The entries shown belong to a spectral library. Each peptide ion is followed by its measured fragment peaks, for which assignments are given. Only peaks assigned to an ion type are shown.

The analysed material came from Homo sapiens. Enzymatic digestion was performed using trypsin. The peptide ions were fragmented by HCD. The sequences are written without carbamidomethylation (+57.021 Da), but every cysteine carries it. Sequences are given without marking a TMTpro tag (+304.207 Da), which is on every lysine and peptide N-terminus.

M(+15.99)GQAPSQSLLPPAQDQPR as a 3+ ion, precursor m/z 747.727
157.097 / 4 <internal-PS-CO>
169.097 / 3 <internal-AP>
175.119 / 12 <y1>
185.092 / 6 <internal-PS>
198.087 / 6 <internal-SQ-H2O>
216.098 / 4 <internal-SQ>
255.145 / 4 <y2-NH3>
272.171 / 7 <y2>
295.140 / 8 <internal-PSQ-H2O>
305.215 / 4 <tag ion>
313.151 / 11 <internal-PSQ>
394.208 / 3 <internal-PPAQ>
400.183 / 7 <internal-PSQS>
400.230 / 19 <y3>
406.206 / 10 <y7++>
452.251 / 5 <b1>
454.733 / 23 <y8++>
509.232 / 5 <internal-PPAQD>
515.257 / 3 <y4>
573.334 / 9 <b3-CH4SO>
637.334 / 26 <b3>
643.313 / 4 <y5>
644.371 / 18 <b4-CH4SO>
680.373 / 8 <a4>
708.367 / 90 <b4>
714.351 / 8 <y6>
811.403 / 20 <y7>
890.448 / 4 <y8-H2O>
891.435 / 9 <y8-NH3>
892.443 / 12 <b6>
908.456 / 100 <y8>
1021.538 / 13 <y9>
1089.528 / 7 <b8-H2O>
1107.541 / 4 <b8>
1134.631 / 4 <y10>
1221.649 / 4 <y11>
1222.655 / 4 <y11 isotope>
Est. probability: 0.99